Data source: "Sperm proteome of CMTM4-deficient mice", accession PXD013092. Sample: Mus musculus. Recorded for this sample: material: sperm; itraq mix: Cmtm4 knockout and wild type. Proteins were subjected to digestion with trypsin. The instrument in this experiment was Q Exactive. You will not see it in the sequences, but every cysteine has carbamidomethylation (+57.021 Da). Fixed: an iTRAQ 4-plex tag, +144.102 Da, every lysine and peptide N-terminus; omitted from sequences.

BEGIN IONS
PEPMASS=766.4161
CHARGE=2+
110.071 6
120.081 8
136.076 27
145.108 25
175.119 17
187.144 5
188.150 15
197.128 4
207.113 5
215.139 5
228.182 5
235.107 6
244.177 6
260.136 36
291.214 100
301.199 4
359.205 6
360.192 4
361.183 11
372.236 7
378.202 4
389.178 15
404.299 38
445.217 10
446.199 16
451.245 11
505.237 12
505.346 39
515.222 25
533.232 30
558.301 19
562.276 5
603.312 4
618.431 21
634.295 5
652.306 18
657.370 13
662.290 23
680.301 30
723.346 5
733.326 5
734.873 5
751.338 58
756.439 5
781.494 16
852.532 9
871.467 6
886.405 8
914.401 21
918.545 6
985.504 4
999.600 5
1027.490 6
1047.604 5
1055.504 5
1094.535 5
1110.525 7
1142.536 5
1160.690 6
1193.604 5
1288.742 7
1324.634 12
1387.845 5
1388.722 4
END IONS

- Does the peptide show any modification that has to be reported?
  Modifications to report: none.

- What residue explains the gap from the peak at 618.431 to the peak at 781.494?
  Spacing 163.063 -> tyrosine (Y), residue mass 163.063.

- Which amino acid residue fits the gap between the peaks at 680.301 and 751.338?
  A gap of 71.037 fits alanine (A), residue mass 71.037.

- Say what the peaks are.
  120.08 → imm F
136.08 → imm Y
145.11 → intact tag
187.14 → internal LT-CO
197.13 → internal LT-H2O
207.11 → internal SF-CO
215.14 → internal LT
235.11 → internal SF
260.14 → b1+
291.21 → y1+
360.19 → internal YLT-H2O
361.18 → a2+
378.20 → internal YLT
389.18 → b2+
404.30 → y2+
446.20 → b3+
505.24 → a4+
505.35 → y3+
515.22 → b4-H2O+
533.23 → b4+
618.43 → y4+
652.31 → a5+
662.29 → b5-H2O+
680.30 → b5+
723.35 → a6+
733.33 → b6-H2O+
751.34 → b6+
781.49 → y5+
852.53 → y6+
886.41 → a7+
914.40 → b7+
999.60 → y7+
1027.49 → b8+
1110.53 → b9-H2O+

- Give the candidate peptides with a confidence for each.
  {"DEGSFAYLTIK": "99%"}

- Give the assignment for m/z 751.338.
  m/z 751.338 is b6+: the first 6 residues (DEGSFA), charge 1+.

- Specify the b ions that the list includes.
  b1, b2, b3, b4, b5, b6, b7 and b8.

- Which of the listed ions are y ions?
  y1, y2, y3, y4, y5, y6 and y7.

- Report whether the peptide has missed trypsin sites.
  None.